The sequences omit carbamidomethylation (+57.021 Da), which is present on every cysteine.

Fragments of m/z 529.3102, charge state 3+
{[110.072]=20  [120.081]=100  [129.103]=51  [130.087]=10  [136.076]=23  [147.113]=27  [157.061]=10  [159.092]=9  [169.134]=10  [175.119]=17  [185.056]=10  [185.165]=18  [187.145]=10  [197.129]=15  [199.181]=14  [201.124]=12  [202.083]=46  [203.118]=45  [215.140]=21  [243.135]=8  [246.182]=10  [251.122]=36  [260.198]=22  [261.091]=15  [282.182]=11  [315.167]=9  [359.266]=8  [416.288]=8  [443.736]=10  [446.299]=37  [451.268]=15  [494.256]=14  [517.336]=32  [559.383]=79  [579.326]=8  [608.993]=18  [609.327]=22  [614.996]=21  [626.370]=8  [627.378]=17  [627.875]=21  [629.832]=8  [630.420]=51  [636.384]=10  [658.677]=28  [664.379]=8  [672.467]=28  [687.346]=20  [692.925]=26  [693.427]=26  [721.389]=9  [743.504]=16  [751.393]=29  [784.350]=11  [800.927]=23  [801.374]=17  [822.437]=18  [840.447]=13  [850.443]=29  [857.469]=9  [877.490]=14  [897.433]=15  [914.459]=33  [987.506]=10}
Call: SNIQDKDLILSVLK (prob. 99%)
Chemical formula: C70H124N18O23; Explained intensity: 39%; Cleavages seen: 9 of 13
Ions assigned:
{[110.072]=20(unknown)  [120.081]=100(unknown)  [129.103]=51(y1-H2O)  [130.087]=10(y1-NH3)  [136.076]=23(unknown)  [147.113]=27(y1)  [157.061]=10(unknown)  [159.092]=9(unknown)  [169.134]=10(unknown)  [175.119]=17(unknown)  [185.056]=10(b2-NH3)  [185.165]=18(unknown)  [187.145]=10(unknown)  [197.129]=15(unknown)  [199.181]=14(unknown)  [201.124]=12(unknown)  [202.083]=46(b2)  [203.118]=45(unknown)  [215.140]=21(y4-NH3++)  [243.135]=8(unknown)  [246.182]=10(unknown)  [251.122]=36(unknown)  [260.198]=22(y2)  [261.091]=15(unknown)  [282.182]=11(unknown)  [315.167]=9(b3)  [359.266]=8(y3)  [416.288]=8(unknown)  [443.736]=10(unknown)  [446.299]=37(y4)  [451.268]=15(unknown)  [494.256]=14(unknown)  [517.336]=32(unknown)  [559.383]=79(y5)  [579.326]=8(unknown)  [608.993]=18(unknown)  [609.327]=22(unknown)  [614.996]=21(unknown)  [626.370]=8(unknown)  [627.378]=17(y11-H2O++)  [627.875]=21(y11-NH3++)  [629.832]=8(unknown)  [630.420]=51(unknown)  [636.384]=10(y11++)  [658.677]=28(unknown)  [664.379]=8(unknown)  [672.467]=28(y6)  [687.346]=20(unknown)  [692.925]=26(y12++)  [693.427]=26(y12++ isotope)  [721.389]=9(unknown)  [743.504]=16(unknown)  [751.393]=29(unknown)  [784.350]=11(b7-NH3)  [800.927]=23(unknown)  [801.374]=17(b7)  [822.437]=18(unknown)  [840.447]=13(unknown)  [850.443]=29(unknown)  [857.469]=9(unknown)  [877.490]=14(unknown)  [897.433]=15(b8-NH3)  [914.459]=33(b8)  [987.506]=10(unknown)}
Probably mixed in: VPVPTGSTTILTAVVK (3+), giving 197.129 -> b2, 246.182 -> y2, 416.288 -> y4, 517.336 -> y5, 630.420 -> y6, 743.504 -> y7, 840.447 -> b9

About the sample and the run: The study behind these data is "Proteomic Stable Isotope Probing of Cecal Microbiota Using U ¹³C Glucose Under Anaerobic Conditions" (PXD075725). Conditions of this sample: organism: mouse cecal microbiota; treatment: 100% U-13C glucose labelling; medium: deoxygenated M9 medium with 0.3 g/L sodium thioglycolate; setting: anaerobic incubation. The protein sample was treated with trypsin for digestion. Acquisition details: instrument Orbitrap Fusion Lumos, fragmentation HCD.